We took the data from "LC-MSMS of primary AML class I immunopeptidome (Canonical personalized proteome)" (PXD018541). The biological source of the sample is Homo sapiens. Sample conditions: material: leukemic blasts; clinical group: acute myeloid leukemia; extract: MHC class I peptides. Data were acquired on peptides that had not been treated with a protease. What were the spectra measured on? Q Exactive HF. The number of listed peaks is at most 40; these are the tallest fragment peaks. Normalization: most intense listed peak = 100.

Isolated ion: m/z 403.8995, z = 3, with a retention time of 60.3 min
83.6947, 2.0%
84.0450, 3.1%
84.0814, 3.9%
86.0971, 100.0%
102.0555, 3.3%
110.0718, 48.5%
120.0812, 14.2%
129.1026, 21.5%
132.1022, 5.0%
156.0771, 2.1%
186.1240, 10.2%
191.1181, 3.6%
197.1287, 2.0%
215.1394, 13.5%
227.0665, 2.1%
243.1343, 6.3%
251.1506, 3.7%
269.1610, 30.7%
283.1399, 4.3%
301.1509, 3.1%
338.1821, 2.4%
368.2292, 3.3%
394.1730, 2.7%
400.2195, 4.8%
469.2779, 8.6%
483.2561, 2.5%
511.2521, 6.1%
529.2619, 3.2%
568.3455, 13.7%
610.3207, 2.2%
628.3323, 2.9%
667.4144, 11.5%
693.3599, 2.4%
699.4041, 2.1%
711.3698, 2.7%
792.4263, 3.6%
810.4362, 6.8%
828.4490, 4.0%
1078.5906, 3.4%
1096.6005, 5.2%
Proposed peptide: IEDGKVVTVHL (prob. 99%)
Mods: none; Formula: C54H92N14O17; Theoretical neutral mass: 1208.6765 Da; Mass error: +0.2 ppm; Backbone bonds with an ion: 8 of 10; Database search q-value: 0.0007; Precursor neutral mass: 1208.677 Da; Order not fixed by the main ion series: D3-K5
Fragment ions:
83.6947, 2.0% "?"
84.0450, 3.1% "immonium E-H2O"
84.0814, 3.9% "immonium K-NH3"
86.0971, 100.0% "immonium L/I"
102.0555, 3.3% "immonium E"
110.0718, 48.5% "immonium H"
120.0812, 14.2% "?"
129.1026, 21.5% "?"
132.1022, 5.0% "y1"
156.0771, 2.1% "?"
186.1240, 10.2% "internal GK"
191.1181, 3.6% "?"
197.1287, 2.0% "?"
215.1394, 13.5% "a2"
227.0665, 2.1% "?"
243.1343, 6.3% "b2"
251.1506, 3.7% "y2-H2O"
269.1610, 30.7% "y2"
283.1399, 4.3% "?"
301.1509, 3.1% "internal DGK"
338.1821, 2.4% "internal TVH"
368.2292, 3.3% "y3"
394.1730, 2.7% "?"
400.2195, 4.8% "internal DGKV"
469.2779, 8.6% "y4"
483.2561, 2.5% "?"
511.2521, 6.1% "?"
529.2619, 3.2% "?"
568.3455, 13.7% "y5"
610.3207, 2.2% "?"
628.3323, 2.9% "?"
667.4144, 11.5% "y6"
693.3599, 2.4% "?"
699.4041, 2.1% "?"
711.3698, 2.7% "?"
792.4263, 3.6% "?"
810.4362, 6.8% "?"
828.4490, 4.0% "?"
1078.5906, 3.4% "b10"
1096.6005, 5.2% "y10"